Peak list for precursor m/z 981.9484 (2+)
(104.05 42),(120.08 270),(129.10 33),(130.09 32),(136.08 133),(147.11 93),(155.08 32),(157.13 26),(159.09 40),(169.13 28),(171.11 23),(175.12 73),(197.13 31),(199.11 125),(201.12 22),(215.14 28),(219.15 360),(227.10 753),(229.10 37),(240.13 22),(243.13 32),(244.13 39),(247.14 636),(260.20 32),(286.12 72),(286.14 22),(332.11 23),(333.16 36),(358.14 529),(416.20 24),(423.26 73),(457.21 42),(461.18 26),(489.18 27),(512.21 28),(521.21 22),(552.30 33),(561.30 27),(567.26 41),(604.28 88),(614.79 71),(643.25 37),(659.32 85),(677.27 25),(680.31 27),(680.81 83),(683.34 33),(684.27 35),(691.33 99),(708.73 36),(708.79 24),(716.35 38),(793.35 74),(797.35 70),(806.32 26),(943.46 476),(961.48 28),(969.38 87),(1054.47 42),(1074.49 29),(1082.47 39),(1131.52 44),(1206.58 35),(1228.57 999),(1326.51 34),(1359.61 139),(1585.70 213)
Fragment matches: nothing assigned
Leading candidate: unknown

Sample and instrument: Experimental condition: organism: microbial mat metagenome (Epsilon- and Gammaproteobacteria); material: filamentous microbial biofilm; setting: shallow-water marine gas vent, about 3 m depth; extract: total protein, Laemmli buffer and urea, in-gel trypsin digest; method: label-free nanoLC-MS/MS, C18, Q Exactive HF, data-dependent acquisition. Proteins were cut into peptides with trypsin.